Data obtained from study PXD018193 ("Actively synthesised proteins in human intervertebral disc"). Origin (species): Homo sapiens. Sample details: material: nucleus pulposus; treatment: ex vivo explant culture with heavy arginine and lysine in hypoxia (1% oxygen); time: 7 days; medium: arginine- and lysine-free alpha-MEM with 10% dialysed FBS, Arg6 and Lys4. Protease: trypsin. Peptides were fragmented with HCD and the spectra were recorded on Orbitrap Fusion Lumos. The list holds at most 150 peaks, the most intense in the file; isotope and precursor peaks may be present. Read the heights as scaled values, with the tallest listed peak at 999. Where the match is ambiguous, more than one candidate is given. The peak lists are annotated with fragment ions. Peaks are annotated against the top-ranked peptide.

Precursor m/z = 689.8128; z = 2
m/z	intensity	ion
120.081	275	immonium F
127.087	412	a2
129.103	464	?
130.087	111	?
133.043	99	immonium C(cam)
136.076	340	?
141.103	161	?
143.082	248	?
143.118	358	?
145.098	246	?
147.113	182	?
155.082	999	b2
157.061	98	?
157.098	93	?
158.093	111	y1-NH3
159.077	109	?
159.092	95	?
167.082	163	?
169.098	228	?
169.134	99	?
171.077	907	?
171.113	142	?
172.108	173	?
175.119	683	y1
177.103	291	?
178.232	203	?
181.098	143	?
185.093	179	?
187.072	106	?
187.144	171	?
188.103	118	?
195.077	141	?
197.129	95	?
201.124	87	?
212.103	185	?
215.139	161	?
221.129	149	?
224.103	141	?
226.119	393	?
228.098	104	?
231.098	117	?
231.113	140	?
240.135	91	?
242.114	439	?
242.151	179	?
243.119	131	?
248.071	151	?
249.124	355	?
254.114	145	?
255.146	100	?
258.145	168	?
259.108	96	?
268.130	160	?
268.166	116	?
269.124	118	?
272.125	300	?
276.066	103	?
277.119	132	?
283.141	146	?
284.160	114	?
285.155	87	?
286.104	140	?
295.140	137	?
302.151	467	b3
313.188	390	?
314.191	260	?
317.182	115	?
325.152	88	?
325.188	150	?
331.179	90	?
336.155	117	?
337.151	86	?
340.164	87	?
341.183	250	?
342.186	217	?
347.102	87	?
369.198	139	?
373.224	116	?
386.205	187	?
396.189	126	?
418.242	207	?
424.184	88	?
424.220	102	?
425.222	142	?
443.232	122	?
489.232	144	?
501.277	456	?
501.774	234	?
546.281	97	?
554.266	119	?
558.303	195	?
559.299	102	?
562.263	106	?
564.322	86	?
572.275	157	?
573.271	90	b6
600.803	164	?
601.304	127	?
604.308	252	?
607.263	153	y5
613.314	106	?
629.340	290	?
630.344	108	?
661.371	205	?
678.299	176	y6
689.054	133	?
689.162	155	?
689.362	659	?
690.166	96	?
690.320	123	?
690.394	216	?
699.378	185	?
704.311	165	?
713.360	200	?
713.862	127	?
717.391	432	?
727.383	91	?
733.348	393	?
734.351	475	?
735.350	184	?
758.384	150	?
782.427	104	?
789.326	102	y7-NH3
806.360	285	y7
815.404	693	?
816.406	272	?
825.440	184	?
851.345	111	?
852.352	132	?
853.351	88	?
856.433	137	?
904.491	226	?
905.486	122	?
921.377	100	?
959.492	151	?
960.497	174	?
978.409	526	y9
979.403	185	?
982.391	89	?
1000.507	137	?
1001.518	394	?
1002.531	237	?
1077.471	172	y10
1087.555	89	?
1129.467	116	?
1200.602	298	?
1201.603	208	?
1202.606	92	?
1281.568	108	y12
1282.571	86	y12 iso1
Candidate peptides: {"PGFVGDQASGC[Carbamidomethyl]QR": 0.99}
Modified residues: carbamidomethylation on C11; Calculated monoisotopic mass: 1377.6095 Da; Precursor mass error: +1.1 ppm; Matched intensity: 16%; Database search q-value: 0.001; Source protein: Cartilage oligomeric matrix protein (COMP, P49747); Protein positions: 211-223; Precursor neutral mass: 1377.611 Da; Peptide ends: one end was not made by the enzyme